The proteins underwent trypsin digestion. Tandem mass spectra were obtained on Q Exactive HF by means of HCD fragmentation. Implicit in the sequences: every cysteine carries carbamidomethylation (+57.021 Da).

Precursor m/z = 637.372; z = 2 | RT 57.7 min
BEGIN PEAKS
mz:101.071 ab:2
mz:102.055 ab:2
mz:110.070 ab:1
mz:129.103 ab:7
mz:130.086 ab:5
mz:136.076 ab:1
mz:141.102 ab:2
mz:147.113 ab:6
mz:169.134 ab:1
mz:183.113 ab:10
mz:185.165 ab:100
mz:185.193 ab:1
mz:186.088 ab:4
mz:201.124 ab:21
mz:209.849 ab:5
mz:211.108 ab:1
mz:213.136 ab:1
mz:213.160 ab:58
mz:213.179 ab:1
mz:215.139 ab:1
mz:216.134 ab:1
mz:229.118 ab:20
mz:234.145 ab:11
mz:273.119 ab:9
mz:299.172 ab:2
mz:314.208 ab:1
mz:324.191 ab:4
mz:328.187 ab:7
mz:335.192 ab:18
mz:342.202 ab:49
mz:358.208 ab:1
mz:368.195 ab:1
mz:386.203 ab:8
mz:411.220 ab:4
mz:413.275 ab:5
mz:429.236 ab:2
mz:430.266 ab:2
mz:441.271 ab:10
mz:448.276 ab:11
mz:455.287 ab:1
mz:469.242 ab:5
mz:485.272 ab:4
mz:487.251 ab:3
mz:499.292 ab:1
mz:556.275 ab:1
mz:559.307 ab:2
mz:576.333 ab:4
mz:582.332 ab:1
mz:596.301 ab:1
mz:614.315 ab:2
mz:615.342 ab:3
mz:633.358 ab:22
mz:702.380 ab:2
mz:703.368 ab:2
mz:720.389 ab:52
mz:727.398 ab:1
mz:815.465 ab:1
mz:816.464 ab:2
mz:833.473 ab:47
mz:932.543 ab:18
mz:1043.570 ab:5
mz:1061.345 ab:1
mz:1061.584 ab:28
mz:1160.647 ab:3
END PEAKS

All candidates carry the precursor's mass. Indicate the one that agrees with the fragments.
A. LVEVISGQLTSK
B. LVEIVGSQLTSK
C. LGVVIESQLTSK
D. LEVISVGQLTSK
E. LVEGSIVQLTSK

Option A. b and y ion matches: 14 for A, 12 for B, 6 for C, 10 for D and 10 for E.

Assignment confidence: very strong
Explained peaks: 147.113 is y1+, 234.145 is y2+, 335.192 is y3+, 448.276 is y4+, 576.333 is y5+, 633.358 is y6+, 720.389 is y7+, 833.473 is y8+, 932.543 is y9+, 1061.584 is y10+, 1160.647 is y11+, 213.160 is b2+, 342.202 is b3+, 441.271 is b4+, 129.103 is y1-H2O+, 130.086 is y1-NH3+, 216.134 is y2-H2O+, 430.266 is y4-H2O+, 559.307 is y5-NH3+, 615.342 is y6-H2O+, 702.380 is y7-H2O+, 703.368 is y7-NH3+, 815.465 is y8-H2O+, 1043.570 is y10-H2O+, 324.191 is b3-H2O+, 185.165 is a2+, 314.208 is a3+, 413.275 is a4+, 183.113 is internal-IS-H2O, 186.088 is internal-GQ, 201.124 is internal-IS, 211.108 is internal-VE-H2O, 215.139 is internal-LT, 229.118 is internal-VE, 273.119 is internal-SGQ, 299.172 is internal-GQL, 328.187 is internal-VEV, 386.203 is internal-ISGQ, 429.236 is internal-EVIS, 101.071 is Imm-Q, 102.055 is Imm-E